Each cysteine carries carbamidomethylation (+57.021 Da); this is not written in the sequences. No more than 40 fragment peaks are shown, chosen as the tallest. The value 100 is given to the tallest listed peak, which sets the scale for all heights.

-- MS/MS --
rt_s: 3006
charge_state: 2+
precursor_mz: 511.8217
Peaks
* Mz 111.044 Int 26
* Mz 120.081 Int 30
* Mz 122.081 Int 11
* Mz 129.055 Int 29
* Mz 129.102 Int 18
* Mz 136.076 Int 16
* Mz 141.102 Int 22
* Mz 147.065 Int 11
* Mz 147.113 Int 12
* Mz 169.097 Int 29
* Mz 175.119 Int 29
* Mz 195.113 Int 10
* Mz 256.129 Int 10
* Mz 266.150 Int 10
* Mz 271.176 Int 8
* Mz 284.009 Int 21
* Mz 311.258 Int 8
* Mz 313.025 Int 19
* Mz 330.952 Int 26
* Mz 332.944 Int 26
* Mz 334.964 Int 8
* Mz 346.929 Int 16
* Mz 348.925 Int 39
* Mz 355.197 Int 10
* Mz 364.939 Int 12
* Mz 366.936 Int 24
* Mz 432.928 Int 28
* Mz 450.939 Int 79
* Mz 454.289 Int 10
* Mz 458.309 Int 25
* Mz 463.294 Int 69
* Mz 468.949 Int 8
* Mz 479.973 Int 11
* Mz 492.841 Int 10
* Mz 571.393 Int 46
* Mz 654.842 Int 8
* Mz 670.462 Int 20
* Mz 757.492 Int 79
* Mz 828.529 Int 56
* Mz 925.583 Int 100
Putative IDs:
  PPASVLAVLR (prob. 0.99)
Molecular formula: C47H83N13O12
Monoisotopic mass: 1021.6284 Da
Precursor error: +0.4 ppm
Matched intensity: 52%
Bonds covered: 7 of 9
From protein: Mitoguardin 2 (MIGA2, Q7L4E1)
Residues: 448-457
Neutral mass: 1021.629 Da
Order taken from the database: A7-L9
Peak annotations: 141.102 internal-PA-CO, 169.097 internal-PA, 175.119 y1, 195.113 b2, 256.129 internal-PAS, 266.150 b3, 271.176 y2-NH3, 355.197 internal-PASV, 454.289 y9-H2O^2, 458.309 y4, 463.294 y9^2, 571.393 y5, 670.462 y6, 757.492 y7, 828.529 y8, 925.583 y9

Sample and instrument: Sample organism: Homo sapiens. MS2 fragmentation method: HCD.